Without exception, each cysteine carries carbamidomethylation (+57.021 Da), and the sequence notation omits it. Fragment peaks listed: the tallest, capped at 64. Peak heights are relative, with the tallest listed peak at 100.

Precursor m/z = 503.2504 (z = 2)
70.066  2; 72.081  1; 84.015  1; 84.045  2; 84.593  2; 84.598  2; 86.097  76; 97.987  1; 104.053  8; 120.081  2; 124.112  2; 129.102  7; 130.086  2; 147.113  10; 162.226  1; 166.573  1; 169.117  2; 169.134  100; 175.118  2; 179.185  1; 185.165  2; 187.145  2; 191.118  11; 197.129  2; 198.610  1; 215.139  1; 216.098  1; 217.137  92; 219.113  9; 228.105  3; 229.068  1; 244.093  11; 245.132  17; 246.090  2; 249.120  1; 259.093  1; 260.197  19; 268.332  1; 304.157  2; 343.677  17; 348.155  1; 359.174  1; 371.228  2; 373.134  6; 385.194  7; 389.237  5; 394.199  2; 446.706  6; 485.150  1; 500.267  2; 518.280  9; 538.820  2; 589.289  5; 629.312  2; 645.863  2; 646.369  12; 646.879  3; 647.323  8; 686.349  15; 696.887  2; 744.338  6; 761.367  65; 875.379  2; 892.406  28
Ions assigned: 147.113 (y(1) +K), 260.197 (y(2) +L), 389.237 (y(3) +E), 518.280 (y(4) +E), 647.323 (y(5) +E), 761.367 (y(6) +N), 892.406 (y(7) +M), 446.706 (y(7)++), 245.132 (b(2) +LM), 359.174 (b(3) +N), 129.102 (y(1)-H2O), 130.086 (y(1)-NH3), 371.228 (y(3)-H2O), 500.267 (y(4)-H2O), 629.312 (y(5)-H2O), 744.338 (y(6)-NH3), 875.379 (y(7)-NH3), 217.137 (a(2)), 216.098 (internal-NE-CO), 244.093 (internal-NE), 246.090 (internal-MN), 259.093 (internal-EE), 373.134 (internal-NEE), 84.045 (imm E-H2O), 86.097 (imm L/I), 104.053 (imm M)
Candidate: LMNEEELK
Conf.: 0.99
PTMs: none
Formula: C42H72N10O16S
Calculated monoisotopic mass: 1004.4848 Da
Cleavages seen: 7 of 7
Organism: Psylliodes chrysocephalus

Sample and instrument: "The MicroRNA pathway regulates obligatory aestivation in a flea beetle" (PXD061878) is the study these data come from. Sample source (organism): Psylliodes chrysocephalus. The sample: material: whole body, adult females (pool of 4). Digestion enzyme: trypsin. For these measurements the instrument was Q Exactive and fragmentation was done by HCD.